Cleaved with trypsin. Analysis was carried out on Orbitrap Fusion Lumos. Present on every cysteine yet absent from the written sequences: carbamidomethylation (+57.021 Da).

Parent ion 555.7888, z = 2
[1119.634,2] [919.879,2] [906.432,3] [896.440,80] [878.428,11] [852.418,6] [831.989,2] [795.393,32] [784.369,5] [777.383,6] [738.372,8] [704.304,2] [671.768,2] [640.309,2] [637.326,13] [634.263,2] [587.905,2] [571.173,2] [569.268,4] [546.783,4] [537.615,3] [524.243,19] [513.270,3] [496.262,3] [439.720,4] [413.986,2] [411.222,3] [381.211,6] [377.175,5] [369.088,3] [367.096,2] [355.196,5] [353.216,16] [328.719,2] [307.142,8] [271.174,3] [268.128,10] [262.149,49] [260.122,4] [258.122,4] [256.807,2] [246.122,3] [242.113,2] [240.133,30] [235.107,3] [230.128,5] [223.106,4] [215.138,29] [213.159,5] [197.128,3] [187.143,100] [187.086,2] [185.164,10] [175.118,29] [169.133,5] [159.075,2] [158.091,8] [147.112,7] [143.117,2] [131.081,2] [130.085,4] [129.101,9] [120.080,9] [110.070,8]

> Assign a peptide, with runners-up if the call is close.
TLTGTIFDSR (confidence 0.99)

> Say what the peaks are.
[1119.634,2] [unassigned] [919.879,2] [unassigned] [906.432,3] [unassigned] [896.440,80] [y8] [878.428,11] [y8-H2O] [852.418,6] [unassigned] [831.989,2] [unassigned] [795.393,32] [y7] [784.369,5] [unassigned] [777.383,6] [y7-H2O] [738.372,8] [y6] [704.304,2] [unassigned] [671.768,2] [unassigned] [640.309,2] [unassigned] [637.326,13] [y5] [634.263,2] [unassigned] [587.905,2] [unassigned] [571.173,2] [unassigned] [569.268,4] [unassigned] [546.783,4] [prec-H2O²⁺] [537.615,3] [unassigned] [524.243,19] [y4] [513.270,3] [unassigned] [496.262,3] [y9-H2O²⁺] [439.720,4] [y8-H2O²⁺] [413.986,2] [unassigned] [411.222,3] [unassigned] [381.211,6] [unassigned] [377.175,5] [y3] [369.088,3] [unassigned] [367.096,2] [unassigned] [355.196,5] [b4-H2O] [353.216,16] [unassigned] [328.719,2] [unassigned] [307.142,8] [unassigned] [271.174,3] [unassigned] [268.128,10] [unassigned] [262.149,49] [y2] [260.122,4] [internal-TGT] [258.122,4] [unassigned] [256.807,2] [unassigned] [246.122,3] [unassigned] [242.113,2] [internal-TGT-H2O] [240.133,30] [unassigned] [235.107,3] [unassigned] [230.128,5] [unassigned] [223.106,4] [unassigned] [215.138,29] [b2] [213.159,5] [unassigned] [197.128,3] [b2-H2O] [187.143,100] [a2] [187.086,2] [unassigned] [185.164,10] [unassigned] [175.118,29] [y1] [169.133,5] [unassigned] [159.075,2] [internal-TG] [158.091,8] [y1-NH3] [147.112,7] [unassigned] [143.117,2] [unassigned] [131.081,2] [internal-TG-CO] [130.085,4] [unassigned] [129.101,9] [unassigned] [120.080,9] [imm(F)] [110.070,8] [unassigned]

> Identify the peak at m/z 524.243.
At m/z 524.243 the ion is y4, which denotes the last 4 residues (FDSR), charge 1+.